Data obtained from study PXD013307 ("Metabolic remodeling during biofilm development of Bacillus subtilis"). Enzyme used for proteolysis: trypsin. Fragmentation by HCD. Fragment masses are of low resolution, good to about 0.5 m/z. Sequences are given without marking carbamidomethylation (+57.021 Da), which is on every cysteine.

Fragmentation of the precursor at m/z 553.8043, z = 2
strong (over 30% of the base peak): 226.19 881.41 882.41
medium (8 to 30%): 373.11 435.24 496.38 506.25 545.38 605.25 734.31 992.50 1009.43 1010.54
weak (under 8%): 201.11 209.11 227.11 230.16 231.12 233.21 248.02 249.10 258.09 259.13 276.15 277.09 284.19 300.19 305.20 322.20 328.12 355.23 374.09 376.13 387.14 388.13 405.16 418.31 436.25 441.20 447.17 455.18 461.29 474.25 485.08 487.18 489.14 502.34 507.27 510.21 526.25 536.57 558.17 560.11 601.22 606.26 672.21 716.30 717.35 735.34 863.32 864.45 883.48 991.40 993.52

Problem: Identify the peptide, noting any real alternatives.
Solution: PQFEVALFR
Confidence in the match: 0.99

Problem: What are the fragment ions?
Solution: 226.19 -> b2, 305.20 -> y2-NH3, 322.20 -> y2, 373.11 -> b3, 374.09 -> b3 isotope, 418.31 -> y3-NH3, 435.24 -> y3, 436.25 -> y3 isotope, 496.38 -> y8-H2O++, 502.34 -> b4, 506.25 -> y4, 507.27 -> y4 isotope, 605.25 -> y5, 606.26 -> y5 isotope, 716.30 -> y6-H2O, 734.31 -> y6, 735.34 -> y6 isotope, 881.41 -> y7, 882.41 -> y7 isotope, 991.40 -> y8-H2O, 992.50 -> y8-NH3, 993.52 -> y8-NH3 isotope, 1009.43 -> y8, 1010.54 -> y8 isotope

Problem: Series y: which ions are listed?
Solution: y2, y3, y4, y5, y6, y7 and y8.

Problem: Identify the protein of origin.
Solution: Signal transduction histidine-protein kinase/phosphatase DegS (degS, P13799), residues 288 to 296.

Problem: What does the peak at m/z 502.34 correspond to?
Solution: The ion b4 gives the peak at m/z 502.34; it corresponds to the first 4 residues (PQFE), charge 1+.

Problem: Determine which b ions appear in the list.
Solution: b2, b3 and b4.